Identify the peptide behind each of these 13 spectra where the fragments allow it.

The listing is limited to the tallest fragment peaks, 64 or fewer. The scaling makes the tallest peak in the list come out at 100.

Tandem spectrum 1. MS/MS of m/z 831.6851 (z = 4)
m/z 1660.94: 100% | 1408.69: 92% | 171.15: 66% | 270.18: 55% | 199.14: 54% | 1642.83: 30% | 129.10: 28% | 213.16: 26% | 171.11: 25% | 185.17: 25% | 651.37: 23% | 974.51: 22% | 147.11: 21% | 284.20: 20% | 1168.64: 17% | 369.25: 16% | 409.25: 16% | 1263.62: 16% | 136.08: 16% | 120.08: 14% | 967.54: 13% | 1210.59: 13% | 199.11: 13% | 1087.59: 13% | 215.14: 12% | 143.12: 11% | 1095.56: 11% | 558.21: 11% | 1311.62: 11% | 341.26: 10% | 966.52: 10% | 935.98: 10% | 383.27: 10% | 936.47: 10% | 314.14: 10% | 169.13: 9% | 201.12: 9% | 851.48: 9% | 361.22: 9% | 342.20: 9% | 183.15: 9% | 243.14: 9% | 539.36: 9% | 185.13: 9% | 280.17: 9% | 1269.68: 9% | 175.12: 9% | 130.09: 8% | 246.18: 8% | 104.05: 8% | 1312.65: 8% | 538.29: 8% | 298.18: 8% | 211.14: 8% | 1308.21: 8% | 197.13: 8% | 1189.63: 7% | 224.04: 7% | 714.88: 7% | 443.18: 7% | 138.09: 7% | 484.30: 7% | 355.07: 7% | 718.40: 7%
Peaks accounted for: none made
Assignment: none found

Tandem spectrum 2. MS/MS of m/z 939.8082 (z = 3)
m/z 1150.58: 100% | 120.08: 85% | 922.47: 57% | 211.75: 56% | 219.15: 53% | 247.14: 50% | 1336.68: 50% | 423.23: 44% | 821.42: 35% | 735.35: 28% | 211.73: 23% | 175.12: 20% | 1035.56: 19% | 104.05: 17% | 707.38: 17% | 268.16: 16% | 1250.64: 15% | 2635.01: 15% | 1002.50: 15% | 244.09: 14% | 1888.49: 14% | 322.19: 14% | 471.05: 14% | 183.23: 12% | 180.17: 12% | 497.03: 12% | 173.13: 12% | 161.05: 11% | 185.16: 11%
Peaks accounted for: y1 +R 175.12, y2 +F 322.19, y3 +T 423.23, y6 +NGL 707.38, y7 +N 821.42, y8 +T 922.47, y9 +L 1035.56, y10 +D 1150.58, y12 +SV 1336.68, b2 +FV 247.14, b7 735.35, b10 +PAV 1002.50, a2 219.15, internal PAV 268.16, immonium M 104.05, immonium F 120.08
Assignment: FVASQMAPAVLDTM(+15.99)SVDLTNNGLTFR at M+3 (fairly confident)
Elemental formula: C122H196N32O40S2
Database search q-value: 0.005
Species: Bacillus subtilis

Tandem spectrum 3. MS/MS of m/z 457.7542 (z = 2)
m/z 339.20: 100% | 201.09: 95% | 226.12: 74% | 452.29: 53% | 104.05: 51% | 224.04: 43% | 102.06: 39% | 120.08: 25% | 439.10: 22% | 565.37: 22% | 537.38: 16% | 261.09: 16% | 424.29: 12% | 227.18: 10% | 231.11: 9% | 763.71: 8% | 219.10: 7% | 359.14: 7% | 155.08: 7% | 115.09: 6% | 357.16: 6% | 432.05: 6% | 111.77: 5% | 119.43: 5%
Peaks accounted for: y2 +EA 219.10, b2 +PQ 226.12, b3 +L 339.20, b4 +I 452.29, b5 +L 565.37, y2-H2O 201.09, a4 424.29, a5 537.38, internal LI 227.18, internal ME 261.09, immonium E 102.06, immonium M 104.05
Assignment: PQLILMEA (confident)
Elemental formula: C41H71N9O12S
Precursor error: -0.5 ppm
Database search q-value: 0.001
Species: Bacillus subtilis

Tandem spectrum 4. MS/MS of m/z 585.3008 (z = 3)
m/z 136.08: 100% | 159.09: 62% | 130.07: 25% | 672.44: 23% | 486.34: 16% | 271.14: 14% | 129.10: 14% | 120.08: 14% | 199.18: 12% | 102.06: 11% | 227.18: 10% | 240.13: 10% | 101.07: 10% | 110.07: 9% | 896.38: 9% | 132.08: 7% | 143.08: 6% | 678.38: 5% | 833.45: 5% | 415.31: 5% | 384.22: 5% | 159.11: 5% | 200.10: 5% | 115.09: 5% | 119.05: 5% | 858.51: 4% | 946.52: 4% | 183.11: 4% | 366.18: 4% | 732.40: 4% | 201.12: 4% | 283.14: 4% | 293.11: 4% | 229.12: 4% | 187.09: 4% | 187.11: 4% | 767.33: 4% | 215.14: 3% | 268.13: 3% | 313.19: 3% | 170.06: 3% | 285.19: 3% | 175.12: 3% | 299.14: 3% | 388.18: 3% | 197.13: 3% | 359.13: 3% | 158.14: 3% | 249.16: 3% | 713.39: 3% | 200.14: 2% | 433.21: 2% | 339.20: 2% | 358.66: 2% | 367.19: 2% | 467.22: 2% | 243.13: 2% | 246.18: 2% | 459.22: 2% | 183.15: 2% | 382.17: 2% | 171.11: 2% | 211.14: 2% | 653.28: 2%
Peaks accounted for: y3 +LLR(+14.02) 415.31, y4 +A 486.34, y6 +SV 672.44, y7 +W 858.51, b2 +DL 229.12, b3 +H 366.18, b4 +T 467.22, b6 +AD 653.28, b7 +N 767.33, b8 +E 896.38, y2-NH3 285.19, a2 201.12, immonium E 102.06, immonium H 110.07, immonium W 159.09
Assignment: DLHTADNEWSVALLR(+14.02) (leaning)

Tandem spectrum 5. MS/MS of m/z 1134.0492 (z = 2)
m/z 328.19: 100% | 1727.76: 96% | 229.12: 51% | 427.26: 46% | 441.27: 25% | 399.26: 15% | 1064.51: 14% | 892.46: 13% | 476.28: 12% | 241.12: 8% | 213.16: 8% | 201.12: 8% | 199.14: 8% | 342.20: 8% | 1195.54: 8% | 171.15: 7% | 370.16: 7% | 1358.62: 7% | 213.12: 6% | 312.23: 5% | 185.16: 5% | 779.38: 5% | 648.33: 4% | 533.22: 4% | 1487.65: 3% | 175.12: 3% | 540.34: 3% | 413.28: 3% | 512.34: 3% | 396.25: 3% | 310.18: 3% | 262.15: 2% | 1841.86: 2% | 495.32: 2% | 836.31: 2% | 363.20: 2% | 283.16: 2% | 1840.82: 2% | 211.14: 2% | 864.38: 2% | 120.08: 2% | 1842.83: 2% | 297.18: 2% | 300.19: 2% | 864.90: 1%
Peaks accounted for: y1 +R 175.12, y2 +S 262.15, y3 +T 363.20, y4 +I 476.28, y6 +GD 648.33, y7 +M 779.38, y8 +I 892.46, y10 +GD 1064.51, y11 +M 1195.54, y12 +Y 1358.62, y13 +E 1487.65, y15 +PE(+14.02) 1727.76, b2 +VE 229.12, b3 +V 328.19, b4 +V 427.26, b5 +I 540.34, b3-H2O 310.18, a2 201.12, a3 300.19, a4 399.26, a5 512.34, internal VV-CO 171.15, internal VI-CO 185.16, internal VV 199.14, internal IP 211.14, internal PE(+14.02)-CO 213.12, internal VI 213.16, internal PE(+14.02) 241.12, internal VVI 312.23, internal PE(+14.02)E 370.16, internal EVVI 441.27, internal PE(+14.02)EY 533.22
Assignment: VEVVIPE(+14.02)EYMGDIMGDITSR (fairly confident)
Elemental formula: C98H159N23O34S2
Precursor error: -1.0 ppm
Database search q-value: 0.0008
Species: Bacillus subtilis

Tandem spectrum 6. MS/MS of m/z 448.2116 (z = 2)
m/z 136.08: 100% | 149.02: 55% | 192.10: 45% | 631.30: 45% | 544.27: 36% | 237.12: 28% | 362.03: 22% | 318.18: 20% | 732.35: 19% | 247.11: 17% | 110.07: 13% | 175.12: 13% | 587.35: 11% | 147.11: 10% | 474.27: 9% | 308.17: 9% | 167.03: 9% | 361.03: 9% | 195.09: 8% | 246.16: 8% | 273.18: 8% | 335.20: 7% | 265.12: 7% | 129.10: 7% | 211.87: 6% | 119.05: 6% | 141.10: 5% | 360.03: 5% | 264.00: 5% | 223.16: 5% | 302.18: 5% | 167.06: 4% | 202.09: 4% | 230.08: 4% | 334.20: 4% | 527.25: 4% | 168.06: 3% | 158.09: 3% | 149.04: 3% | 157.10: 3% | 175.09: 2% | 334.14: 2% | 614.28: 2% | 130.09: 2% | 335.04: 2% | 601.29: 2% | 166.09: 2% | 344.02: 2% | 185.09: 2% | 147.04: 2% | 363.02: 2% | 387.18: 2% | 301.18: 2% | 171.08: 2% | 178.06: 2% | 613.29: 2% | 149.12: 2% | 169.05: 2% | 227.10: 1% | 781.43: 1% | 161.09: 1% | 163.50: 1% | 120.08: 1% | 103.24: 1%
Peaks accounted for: y1 +R 175.12, y2 +E(+14.02) 318.18, y4 +PE 544.27, y5 +S 631.30, y6 +T 732.35, b2 +YT 265.12, y1-NH3 158.09, y4-NH3 527.25, y5-H2O 613.29, y5-NH3 614.28, b2-H2O 247.11, b3-H2O 334.14, a2 237.12, internal SP-CO 157.10, internal SP 185.09, internal PE 227.10, immonium Y 136.08
Assignment: YTSPEE(+14.02)R (fairly confident)
Elemental formula: C38H58N10O15
Precursor error: +0.4 ppm
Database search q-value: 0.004
Species: Bacillus subtilis

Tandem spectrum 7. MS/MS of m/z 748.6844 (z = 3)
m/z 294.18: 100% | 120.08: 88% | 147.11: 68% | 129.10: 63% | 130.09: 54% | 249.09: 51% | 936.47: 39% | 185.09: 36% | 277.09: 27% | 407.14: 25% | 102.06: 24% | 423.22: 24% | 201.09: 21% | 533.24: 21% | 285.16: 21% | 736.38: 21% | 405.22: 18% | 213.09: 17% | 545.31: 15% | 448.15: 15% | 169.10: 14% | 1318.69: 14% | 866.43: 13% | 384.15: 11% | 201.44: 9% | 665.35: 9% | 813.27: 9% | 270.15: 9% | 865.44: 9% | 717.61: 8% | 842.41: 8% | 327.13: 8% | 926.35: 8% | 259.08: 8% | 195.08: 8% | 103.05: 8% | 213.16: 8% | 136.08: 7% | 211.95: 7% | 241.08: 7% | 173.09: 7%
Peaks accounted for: y1 +K 147.11, y2 +F 294.18, y3 +E 423.22, y5 +LE 665.35, y6 +A 736.38, y7 +E 865.44, y8 +A 936.47, y12 1318.69, y15^2 +VD(+37.95)L 842.41, b2 +M(+15.99)E 277.09, b4 +NG 448.15, b7 +IVD(+37.95) 813.27, b8 +L 926.35, y1-H2O 129.10, y1-NH3 130.09, y3-H2O 405.22, b2-CH4SO 213.09, b2-H2O 259.08, b3-CH4SO 327.13, b4-CH4SO 384.15, a2 249.09, internal PA 169.10, internal AT 173.09, internal AE 201.09, internal IV 213.16, internal PAT 270.15, internal NGI 285.16, immonium E 102.06, immonium F 120.08
Assignment: M(+15.99)ENGIVDLPATLAEALEEFK with a calcium ion in place of two protons (+37.947 Da); the site is not settled (fairly confident)
Species: Bacillus subtilis

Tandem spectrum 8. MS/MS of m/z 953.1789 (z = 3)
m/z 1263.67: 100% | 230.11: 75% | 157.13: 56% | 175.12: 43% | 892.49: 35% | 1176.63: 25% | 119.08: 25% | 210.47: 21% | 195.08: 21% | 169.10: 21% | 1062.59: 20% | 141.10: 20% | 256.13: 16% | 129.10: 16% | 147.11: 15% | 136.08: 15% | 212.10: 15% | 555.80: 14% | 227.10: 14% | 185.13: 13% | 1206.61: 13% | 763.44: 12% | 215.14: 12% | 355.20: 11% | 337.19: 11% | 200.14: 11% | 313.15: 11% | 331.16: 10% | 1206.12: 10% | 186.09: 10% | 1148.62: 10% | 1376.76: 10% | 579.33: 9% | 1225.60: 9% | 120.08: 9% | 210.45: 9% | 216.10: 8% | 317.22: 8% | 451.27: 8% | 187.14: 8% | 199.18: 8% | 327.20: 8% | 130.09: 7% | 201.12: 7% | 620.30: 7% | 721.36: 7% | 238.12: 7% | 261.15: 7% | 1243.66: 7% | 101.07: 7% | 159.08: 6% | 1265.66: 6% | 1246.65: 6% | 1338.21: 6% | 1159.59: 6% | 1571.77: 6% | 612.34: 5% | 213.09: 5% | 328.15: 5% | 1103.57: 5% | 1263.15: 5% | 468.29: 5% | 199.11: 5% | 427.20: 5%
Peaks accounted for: y1 +R 175.12, y3 +YL 451.27, y4 +Q 579.33, y6 +AI 763.44, y7 +E 892.49, y9 +GL 1062.59, y10 +N 1176.63, y11 +S 1263.67, y12 +I 1376.76, y20^2 1159.59, b2 +AI 185.13, y11-NH3 1246.65, y22-H2O^2 1243.66, a2 157.13, internal PAS-H2O 238.12, internal PAS 256.13, internal PASV 355.20, immonium Q 101.07, immonium Y 136.08
Assignment: AIPASVIC[+71.0371]KDAPKN[+0.9840]ISNGLEAIQYLR at M+1 (fairly confident)
Species: Bacillus subtilis

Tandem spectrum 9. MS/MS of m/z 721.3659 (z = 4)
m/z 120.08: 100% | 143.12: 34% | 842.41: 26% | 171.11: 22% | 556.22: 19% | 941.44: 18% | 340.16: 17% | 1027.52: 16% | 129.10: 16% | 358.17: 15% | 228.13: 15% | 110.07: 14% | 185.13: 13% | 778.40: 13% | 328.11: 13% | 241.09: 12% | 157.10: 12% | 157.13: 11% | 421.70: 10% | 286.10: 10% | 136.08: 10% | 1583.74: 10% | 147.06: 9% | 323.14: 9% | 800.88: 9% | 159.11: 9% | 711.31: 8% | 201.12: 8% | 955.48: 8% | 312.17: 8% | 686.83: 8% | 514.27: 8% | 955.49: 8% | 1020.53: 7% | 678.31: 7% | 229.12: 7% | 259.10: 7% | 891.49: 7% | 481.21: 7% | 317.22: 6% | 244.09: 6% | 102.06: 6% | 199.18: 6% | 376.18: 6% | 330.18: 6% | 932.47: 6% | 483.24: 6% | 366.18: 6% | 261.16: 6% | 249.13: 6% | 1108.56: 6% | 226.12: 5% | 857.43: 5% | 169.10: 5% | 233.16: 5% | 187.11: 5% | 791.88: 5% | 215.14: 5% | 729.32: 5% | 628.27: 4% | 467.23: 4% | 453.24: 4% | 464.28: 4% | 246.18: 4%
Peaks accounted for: y2 +VK 246.18, y3 +A 317.22, y3^2 159.11, y4 +F 464.28, y7 +NEA 778.40, y8 +I 891.49, y9 +E 1020.53, b12^2 686.83, b14^2 +ID 800.88, b15^2 +L 857.43, y1-H2O 129.10, b9-H2O 1027.52, b9-H2O^2 514.27, b12-NH3^2 678.31, b14-NH3 1583.74, b14-H2O^2 791.88, internal PDD 328.11, internal PDDID 556.22, immonium E 102.06, immonium H 110.07, immonium F 120.08
Assignment: QLLHTHDVTPDDIDLFEINEAFAVK at M+2 (fairly confident)
Elemental formula: C130H198N32O42
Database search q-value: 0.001
Species: Bacillus subtilis

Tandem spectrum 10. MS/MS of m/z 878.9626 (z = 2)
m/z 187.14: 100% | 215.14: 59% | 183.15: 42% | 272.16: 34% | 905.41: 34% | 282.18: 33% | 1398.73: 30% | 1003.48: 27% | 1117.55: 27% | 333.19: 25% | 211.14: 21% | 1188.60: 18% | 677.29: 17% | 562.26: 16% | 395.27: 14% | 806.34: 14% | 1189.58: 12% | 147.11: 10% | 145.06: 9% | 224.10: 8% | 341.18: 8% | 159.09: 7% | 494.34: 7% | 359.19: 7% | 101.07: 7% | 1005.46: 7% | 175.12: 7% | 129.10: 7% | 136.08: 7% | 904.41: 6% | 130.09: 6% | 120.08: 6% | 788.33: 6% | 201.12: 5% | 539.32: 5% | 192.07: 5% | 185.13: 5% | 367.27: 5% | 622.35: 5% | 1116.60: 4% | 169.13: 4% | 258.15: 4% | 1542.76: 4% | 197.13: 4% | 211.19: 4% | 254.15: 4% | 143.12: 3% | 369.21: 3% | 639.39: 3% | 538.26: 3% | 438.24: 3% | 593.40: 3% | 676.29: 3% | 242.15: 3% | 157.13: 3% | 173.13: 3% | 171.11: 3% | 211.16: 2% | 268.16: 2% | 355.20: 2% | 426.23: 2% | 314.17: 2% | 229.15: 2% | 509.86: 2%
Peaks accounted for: y1 +K 147.11, y2 +W 333.19, y4 +ND 562.26, y5 +N(+0.98) 677.29, y6 +E 806.34, y7 +V 905.41, y9 +LV 1117.55, y10 +A 1188.60, y12 +PI 1398.73, b2 +TL 215.14, b3 +G 272.16, b4 +S 359.19, y1-H2O 129.10, y1-NH3 130.09, y6-H2O 788.33, b2-H2O 197.13, b3-H2O 254.15, b4-H2O 341.18, b5-H2O 438.24, b7-H2O 622.35, a2 187.14, internal LG-CO 143.12, internal GS 145.06, internal IA-CO 157.13, internal LG 171.11, internal PI-CO 183.15, internal IA 185.13, internal PI 211.14, internal LGS 258.15, internal PIA 282.18, internal LGSP 355.20, internal SPIA 369.21, internal PIAL 395.27, internal PIALV 494.34, immonium W 159.09
Assignment: TLGSPIALVVEN(+0.98)NDWK (fairly confident)
Elemental formula: C79H125N19O26
Precursor error: +3.6 ppm
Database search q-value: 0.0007
Species: Bacillus subtilis

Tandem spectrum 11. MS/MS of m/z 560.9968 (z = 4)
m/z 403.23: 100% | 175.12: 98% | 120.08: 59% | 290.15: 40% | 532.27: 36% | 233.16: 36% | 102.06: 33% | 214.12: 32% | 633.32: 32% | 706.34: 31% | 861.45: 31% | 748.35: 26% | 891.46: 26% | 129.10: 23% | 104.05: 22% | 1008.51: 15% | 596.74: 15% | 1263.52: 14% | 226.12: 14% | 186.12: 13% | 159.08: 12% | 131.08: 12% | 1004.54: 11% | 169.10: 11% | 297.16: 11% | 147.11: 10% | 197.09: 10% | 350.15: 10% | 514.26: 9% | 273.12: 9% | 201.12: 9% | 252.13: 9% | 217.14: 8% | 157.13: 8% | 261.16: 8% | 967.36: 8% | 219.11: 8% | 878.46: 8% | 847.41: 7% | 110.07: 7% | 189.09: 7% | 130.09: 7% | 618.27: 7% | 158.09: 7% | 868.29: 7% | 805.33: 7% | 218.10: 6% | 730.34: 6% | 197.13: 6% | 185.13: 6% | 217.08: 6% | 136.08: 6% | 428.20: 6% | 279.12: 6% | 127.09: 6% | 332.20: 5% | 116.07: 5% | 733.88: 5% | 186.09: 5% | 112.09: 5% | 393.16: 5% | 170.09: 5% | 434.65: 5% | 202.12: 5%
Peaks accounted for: y1 +R 175.12, y2 +D 290.15, y3 +L 403.23, y3^2 202.12, y4 +E 532.27, y5 +T 633.32, y6 +D 748.35, y7 +V 847.41, b2 +AS 159.08, b8 868.29, b9 +V 967.36, b12 +PQA 1263.52, y1-NH3 158.09, y2-NH3 273.12, y4-H2O 514.26, y6-H2O 730.34, a2 131.08, internal NA 186.09, internal DT-CO 189.09, internal VP 197.13, internal DT 217.08, internal PQ 226.12, internal PQA 297.16, internal PQAM 428.20, immonium E 102.06, immonium M 104.05, immonium R-NH3 112.09
Assignment: ASENAEIDVPQAMVDTELDR, carrying a calcium ion in place of two protons (+37.947 Da) at an undetermined site (fairly confident)
Species: Bacillus subtilis

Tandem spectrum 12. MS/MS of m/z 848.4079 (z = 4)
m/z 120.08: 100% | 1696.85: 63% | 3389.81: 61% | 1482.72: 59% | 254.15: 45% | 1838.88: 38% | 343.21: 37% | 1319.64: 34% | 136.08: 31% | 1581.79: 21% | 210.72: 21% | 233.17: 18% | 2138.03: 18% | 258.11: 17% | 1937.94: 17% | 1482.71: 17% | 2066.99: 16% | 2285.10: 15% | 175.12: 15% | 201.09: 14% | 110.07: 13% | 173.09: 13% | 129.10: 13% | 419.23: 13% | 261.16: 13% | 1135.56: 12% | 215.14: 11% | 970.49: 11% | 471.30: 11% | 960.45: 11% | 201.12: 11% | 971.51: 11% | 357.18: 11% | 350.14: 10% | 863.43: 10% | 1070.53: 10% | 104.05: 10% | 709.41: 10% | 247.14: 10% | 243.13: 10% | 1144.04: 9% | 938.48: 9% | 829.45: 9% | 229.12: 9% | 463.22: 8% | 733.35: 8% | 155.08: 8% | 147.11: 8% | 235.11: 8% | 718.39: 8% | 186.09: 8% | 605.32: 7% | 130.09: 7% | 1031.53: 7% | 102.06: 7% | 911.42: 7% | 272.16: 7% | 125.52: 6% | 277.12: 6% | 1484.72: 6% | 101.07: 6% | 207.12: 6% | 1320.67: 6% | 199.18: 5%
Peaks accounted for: y1 +R 175.12, y3 +PA 343.21, y4 +K 471.30, y6 +TH 709.41, y8 +FD 971.51, y11 +GQY 1319.64, y12 +Y 1482.71, y13 +V 1581.79, y15 +NE(+14.02) 1838.88, y16 +V 1937.94, y17 +E 2066.99, y18 +A 2138.03, y19 +F 2285.10, b2 +AT 173.09, b3 +V 272.16, b4 +F 419.23, y12-NH3^2 733.35, y15-NH3^2 911.42, b2-H2O 155.08, b3-H2O 254.15, b9-H2O 960.45, internal GQ 186.09, internal AE 201.09, internal TV 201.12, internal E(+14.02)V-CO 215.14, internal EV 229.12, internal FI-CO 233.17, internal E(+14.02)V 243.13, internal VF 247.14, internal EQ 258.11, internal FI 261.16, internal VNE(+14.02) 357.18, internal E(+14.02)VYG 463.22, immonium Q 101.07, immonium E 102.06, immonium M 104.05, immonium H 110.07, immonium F 120.08, immonium Y 136.08
Assignment: ATVFIADMEQFAEVNE(+14.02)VYGQYFDTHKPAR (leaning); ATVFIADMEQFAE(+14.02)VNEVYGQYFDTHKPAR (doubtful)
Localization is not certain.
Species: Bacillus subtilis

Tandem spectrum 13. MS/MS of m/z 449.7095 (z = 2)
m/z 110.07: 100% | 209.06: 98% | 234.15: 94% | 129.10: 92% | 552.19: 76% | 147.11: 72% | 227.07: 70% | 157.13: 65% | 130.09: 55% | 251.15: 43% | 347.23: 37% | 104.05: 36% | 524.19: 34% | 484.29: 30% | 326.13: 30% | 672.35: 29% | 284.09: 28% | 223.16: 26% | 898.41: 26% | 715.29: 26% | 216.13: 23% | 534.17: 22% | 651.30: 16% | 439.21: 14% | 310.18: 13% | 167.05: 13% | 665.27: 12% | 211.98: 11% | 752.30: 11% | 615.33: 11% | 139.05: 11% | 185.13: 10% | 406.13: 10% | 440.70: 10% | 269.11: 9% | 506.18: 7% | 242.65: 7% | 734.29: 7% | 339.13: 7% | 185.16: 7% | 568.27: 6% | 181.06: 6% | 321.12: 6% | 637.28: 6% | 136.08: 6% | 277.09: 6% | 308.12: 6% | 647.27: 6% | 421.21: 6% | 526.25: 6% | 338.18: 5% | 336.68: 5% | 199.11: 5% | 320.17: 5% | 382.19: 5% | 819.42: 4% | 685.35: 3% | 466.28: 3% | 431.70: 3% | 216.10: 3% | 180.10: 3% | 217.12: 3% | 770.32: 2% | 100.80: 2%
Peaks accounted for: y1 +K 147.11, y2 +S 234.15, y3 +I 347.23, y4 +H 484.29, y4^2 242.65, y5 +M 615.33, y6 +G 672.35, y6^2 336.68, b2 +EN(-17.03) 227.07, b3 +G 284.09, b5 +MH 552.19, b6 +I 665.27, b7 +S 752.30, y1-H2O 129.10, y1-NH3 130.09, y2-H2O 216.13, y2-NH3 217.12, y4-H2O 466.28, b2-H2O 209.06, b5-H2O 534.17, b6-H2O 647.27, b7-H2O 734.29, a5 524.19, a6 637.28, p-H2O^2 440.70, p 898.41, internal HI-CO 223.16, internal HI 251.15, internal MH 269.11, internal HIS-H2O 320.17, internal GMH 326.13, internal HIS 338.18, internal MHI 382.19, internal GMHI 439.21, immonium M 104.05, immonium H 110.07
Assignment: EN(-17.03)GMHISK (leaning)

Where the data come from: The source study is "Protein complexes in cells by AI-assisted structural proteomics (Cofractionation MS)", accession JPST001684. Species sampled: Bacillus subtilis subsp. subtilis str. 168. Protease: trypsin. Tandem mass spectra were obtained on Q Exactive.